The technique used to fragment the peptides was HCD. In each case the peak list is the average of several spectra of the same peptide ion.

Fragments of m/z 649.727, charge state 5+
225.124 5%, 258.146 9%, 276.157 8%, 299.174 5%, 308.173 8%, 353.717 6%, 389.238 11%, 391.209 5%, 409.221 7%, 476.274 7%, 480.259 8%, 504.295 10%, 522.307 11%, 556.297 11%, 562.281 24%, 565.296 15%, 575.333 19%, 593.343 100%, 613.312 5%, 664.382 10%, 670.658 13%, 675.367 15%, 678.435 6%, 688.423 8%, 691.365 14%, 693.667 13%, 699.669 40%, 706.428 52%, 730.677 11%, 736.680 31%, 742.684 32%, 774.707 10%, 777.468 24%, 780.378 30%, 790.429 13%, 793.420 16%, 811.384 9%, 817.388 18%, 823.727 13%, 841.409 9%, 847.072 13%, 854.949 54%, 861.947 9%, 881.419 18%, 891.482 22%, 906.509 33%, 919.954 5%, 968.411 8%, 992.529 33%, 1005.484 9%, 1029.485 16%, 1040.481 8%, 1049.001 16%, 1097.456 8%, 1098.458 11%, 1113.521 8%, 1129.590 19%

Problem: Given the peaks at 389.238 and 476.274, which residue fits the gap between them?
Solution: A difference of 87.036 is observed; it matches serine (S), residue mass 87.032.

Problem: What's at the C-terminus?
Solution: Lysine, written K.

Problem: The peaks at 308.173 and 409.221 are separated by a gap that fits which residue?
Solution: Observed 101.048, residue mass 101.048, matched to threonine (T).

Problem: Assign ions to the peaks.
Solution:
258.146 y2-H2O
276.157 y2
299.174 int QAV
308.173 b3
353.717 b7^2
389.238 y3
391.209 b4-H2O
409.221 b4
476.274 y4
504.295 b5-H2O
522.307 b5
556.297 y10-H2O^2
565.296 y10^2
575.333 b6-H2O
593.343 b6
613.312 y17^3
670.658 y19^3
678.435 a7
688.423 b7-H2O
691.365 y6
699.669 y20^3
706.428 b7
742.684 y21^3
777.468 b8
780.378 y22^3
790.429 y7
793.420 y15^2
847.072 y24^3
861.947 y16^2
891.482 y8
906.509 b9
992.529 y9
1005.484 y19^2
1040.481 y20-NH3^2
1049.001 y20^2
1113.521 y21^2
1129.590 y10

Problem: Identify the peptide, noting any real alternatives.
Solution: {"GHLTLAIAELESGDDHSAQAVHTTVSQSLEK": "almost certain"}

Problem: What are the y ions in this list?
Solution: y2, y3, y4, y6, y7, y8, y9, y10, y15, y16, y17, y19, y20, y21, y22 and y24.